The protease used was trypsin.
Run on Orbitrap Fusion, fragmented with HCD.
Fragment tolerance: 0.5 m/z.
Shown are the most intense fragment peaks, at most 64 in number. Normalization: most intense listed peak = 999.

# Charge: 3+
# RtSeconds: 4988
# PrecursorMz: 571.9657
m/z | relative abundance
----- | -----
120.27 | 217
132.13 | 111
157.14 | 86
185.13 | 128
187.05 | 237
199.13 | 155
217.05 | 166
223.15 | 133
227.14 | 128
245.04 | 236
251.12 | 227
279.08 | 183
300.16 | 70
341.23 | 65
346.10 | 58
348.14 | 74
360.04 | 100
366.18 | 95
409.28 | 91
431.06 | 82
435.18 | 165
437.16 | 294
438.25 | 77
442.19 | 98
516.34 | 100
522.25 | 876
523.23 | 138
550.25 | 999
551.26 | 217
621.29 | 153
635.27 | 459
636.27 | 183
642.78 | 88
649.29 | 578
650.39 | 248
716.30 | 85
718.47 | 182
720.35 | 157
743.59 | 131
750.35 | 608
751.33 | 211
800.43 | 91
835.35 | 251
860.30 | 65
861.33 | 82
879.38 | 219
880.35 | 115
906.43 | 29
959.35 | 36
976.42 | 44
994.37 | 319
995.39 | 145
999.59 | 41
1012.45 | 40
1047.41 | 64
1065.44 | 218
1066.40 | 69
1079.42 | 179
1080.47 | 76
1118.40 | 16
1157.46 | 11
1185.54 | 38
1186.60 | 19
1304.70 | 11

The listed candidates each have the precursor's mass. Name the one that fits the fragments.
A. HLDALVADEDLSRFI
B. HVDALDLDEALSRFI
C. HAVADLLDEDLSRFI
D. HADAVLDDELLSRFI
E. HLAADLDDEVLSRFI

Answer: A
Counting the matched b and y ions gives 18 for A, 9 for B, 12 for C, 7 for D and 9 for E.

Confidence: 0.99
Fragment ions: 132.13 is y1, 223.15 is a2, 251.12 is b2, 279.08 is y2, 348.14 is b3-H2O, 366.18 is b3, 409.28 is b8-H2O++, 435.18 is y3, 437.16 is b4, 438.25 is b4 isotope, 522.25 is y4, 523.23 is y4 isotope, 550.25 is b5, 551.26 is b5 isotope, 621.29 is a6, 635.27 is y5, 636.27 is y5 isotope, 649.29 is b6, 650.39 is b6 isotope, 718.47 is b13++, 720.35 is b7, 750.35 is y6, 751.33 is y6 isotope, 835.35 is b8, 861.33 is y7-H2O, 879.38 is y7, 880.35 is y7 isotope, 976.42 is y8-H2O, 994.37 is y8, 995.39 is y8 isotope, 1047.41 is y9-H2O, 1065.44 is y9, 1066.40 is y9 isotope, 1079.42 is b10, 1080.47 is b10 isotope